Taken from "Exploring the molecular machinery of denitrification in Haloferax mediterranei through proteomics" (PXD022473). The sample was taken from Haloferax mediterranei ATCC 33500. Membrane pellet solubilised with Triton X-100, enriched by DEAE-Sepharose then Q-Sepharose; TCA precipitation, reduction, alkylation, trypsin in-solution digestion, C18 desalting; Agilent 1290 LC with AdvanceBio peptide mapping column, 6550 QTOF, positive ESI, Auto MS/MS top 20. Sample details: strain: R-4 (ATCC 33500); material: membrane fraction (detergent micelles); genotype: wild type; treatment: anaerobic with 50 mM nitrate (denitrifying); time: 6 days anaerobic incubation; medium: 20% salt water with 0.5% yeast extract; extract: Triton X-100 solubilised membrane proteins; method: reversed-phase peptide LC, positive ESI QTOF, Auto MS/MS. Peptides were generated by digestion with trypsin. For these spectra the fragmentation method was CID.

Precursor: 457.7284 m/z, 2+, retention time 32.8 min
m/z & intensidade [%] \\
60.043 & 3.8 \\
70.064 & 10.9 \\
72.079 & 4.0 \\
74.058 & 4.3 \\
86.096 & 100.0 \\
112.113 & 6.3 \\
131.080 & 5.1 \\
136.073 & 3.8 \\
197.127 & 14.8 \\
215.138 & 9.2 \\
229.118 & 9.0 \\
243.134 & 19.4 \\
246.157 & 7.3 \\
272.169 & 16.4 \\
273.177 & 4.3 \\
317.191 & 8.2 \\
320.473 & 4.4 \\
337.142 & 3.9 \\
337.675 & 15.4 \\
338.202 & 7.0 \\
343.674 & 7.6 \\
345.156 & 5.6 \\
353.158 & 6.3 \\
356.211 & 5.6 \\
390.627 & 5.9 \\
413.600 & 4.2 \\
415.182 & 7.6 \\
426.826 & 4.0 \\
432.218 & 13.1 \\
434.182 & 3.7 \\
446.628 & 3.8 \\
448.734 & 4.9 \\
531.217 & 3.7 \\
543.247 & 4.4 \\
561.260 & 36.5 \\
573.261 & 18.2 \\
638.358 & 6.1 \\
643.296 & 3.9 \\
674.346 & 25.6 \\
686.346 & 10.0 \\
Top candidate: LDIGEDPR
Assignment confidence: good, 85%
Modifications: none
Precursor error: -9.0 ppm
Explained intensity: 43%
Cleavages seen: 3 of 7
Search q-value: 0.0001
Precursor neutral mass: 913.442 Da
Explained peaks: y2 at 272.169, y5 at 573.261, y6 at 686.346, y6(2+) at 343.674, b2 at 229.118, b6 at 643.296, p-18(2+) at 448.734, int DIGE at 415.182, Imm-P at 70.064, Imm-L/I at 86.096